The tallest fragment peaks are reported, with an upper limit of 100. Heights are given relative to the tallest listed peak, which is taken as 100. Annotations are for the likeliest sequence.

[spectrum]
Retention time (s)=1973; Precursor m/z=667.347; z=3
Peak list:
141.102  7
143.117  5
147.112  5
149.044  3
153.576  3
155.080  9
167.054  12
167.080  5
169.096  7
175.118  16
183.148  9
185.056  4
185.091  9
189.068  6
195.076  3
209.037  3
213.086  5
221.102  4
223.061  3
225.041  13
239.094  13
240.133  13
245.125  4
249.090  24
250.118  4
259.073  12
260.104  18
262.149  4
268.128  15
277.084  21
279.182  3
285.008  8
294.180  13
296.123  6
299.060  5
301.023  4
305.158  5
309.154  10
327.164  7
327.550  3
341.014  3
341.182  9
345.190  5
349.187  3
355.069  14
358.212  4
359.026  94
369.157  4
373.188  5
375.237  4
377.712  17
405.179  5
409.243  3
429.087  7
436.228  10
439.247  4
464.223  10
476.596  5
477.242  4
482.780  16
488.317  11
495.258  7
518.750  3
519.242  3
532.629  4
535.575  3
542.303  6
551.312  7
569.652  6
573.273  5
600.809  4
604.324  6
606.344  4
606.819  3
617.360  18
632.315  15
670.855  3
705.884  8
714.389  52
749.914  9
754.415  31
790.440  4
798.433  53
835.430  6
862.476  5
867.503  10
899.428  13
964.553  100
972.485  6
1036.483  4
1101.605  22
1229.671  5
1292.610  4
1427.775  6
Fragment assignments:
175.118  y1 +R
262.149  y2 +S
375.237  y3 +L
488.317  y4 +L
617.360  y5 +E
754.415  y6 +H
377.712  y6(2+)
867.503  y7 +I
964.553  y8 +P
482.780  y8(2+)
1101.605  y9 +H
551.312  y9(2+)
1229.671  y10 +Q
1427.775  y12 +PT
714.389  y12(2+)
749.914  y13(2+) +A
798.433  y14(2+) +P
532.629  y14(3+)
862.476  y15(2+) +K
277.084  b2 +M[Oxidation]E
405.179  b3 +K
573.273  b5 +PA
899.428  b8 +PTQ
1036.483  b9 +H
518.750  b9(2+)
245.125  y2-NH3
358.212  y3-NH3
542.303  y9-H2O(2+)
606.819  y10-NH3(2+)
705.884  y12-NH3(2+)
213.086  b2-CH4SO
259.073  b2-H2O
341.182  b3-CH4SO
835.430  b8-CH4SO
972.485  b9-CH4SO
249.090  a2
141.102  int PA-CO
169.096  int PA
309.154  int PTQ-H2O
327.164  int PTQ
464.223  int PTQH
477.242  int PIHE
495.258  int PAPTQ
632.315  int PAPTQH
Rank 1: M[Oxidation]EKPAPTQHPIHELLSR
Match confidence: firm
Mods: oxidation on M1; Theoretical neutral mass: 1999.0309 Da; Share of listed intensity explained: 60%; Source protein: Nitroreductase (NITMOv2_0027, A0A0K2G684); Location: 1-17

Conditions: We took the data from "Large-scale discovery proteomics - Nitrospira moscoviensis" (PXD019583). Sampled organism(s): Nitrospira moscoviensis. Sample conditions: run type: fraction series; strain: M-1; genome: NZ_CP011801.1; material: cells; medium: NOB mineral salts medium with nitrite; setting: membrane bioreactor, steady state; extract: soluble protein fraction, high pH reversed-phase fractionated; fraction: high pH fraction 6. The sample was digested using trypsin. Instrument for these spectra: Q Exactive.